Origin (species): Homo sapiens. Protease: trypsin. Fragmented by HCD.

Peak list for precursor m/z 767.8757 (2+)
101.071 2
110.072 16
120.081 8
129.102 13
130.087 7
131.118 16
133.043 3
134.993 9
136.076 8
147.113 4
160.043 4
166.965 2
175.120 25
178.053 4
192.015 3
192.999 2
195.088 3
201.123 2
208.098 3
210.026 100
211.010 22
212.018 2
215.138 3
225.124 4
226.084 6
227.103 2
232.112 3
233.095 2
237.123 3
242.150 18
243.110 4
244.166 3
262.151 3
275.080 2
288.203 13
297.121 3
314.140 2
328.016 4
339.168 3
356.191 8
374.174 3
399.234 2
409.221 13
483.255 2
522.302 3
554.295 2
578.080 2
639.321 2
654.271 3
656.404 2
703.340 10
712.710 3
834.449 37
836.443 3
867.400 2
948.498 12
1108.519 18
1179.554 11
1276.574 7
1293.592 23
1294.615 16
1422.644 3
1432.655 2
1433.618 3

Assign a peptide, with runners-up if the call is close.
IQNAC[Carbamidomethyl]NPNTIFSR (99%)

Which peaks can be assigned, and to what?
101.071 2 Q immonium
110.072 16 unknown
120.081 8 F immonium
129.102 13 unknown
130.087 7 unknown
131.118 16 unknown
133.043 3 C(cam) immonium
134.993 9 unknown
136.076 8 unknown
147.113 4 unknown
160.043 4 unknown
166.965 2 unknown
175.120 25 y1
178.053 4 unknown
192.015 3 unknown
192.999 2 unknown
195.088 3 unknown
201.123 2 unknown
208.098 3 unknown
210.026 100 unknown
211.010 22 unknown
212.018 2 unknown
215.138 3 unknown
225.124 4 b2-17
226.084 6 unknown
227.103 2 unknown
232.112 3 unknown
233.095 2 unknown
237.123 3 unknown
242.150 18 b2
243.110 4 unknown
244.166 3 unknown
262.151 3 y2
275.080 2 unknown
288.203 13 unknown
297.121 3 unknown
314.140 2 unknown
328.016 4 unknown
339.168 3 b3-17
356.191 8 b3
374.174 3 unknown
399.234 2 unknown
409.221 13 y3
483.255 2 unknown
522.302 3 y4
554.295 2 unknown
578.080 2 unknown
639.321 2 unknown
654.271 3 unknown
656.404 2 unknown
703.340 10 unknown
712.710 3 unknown
834.449 37 y7
836.443 3 unknown
867.400 2 unknown
948.498 12 y8
1108.519 18 y9
1179.554 11 y10
1276.574 7 y11-17
1293.592 23 y11
1294.615 16 unknown
1422.644 3 unknown
1432.655 2 unknown
1433.618 3 unknown

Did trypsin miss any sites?
Count: 0.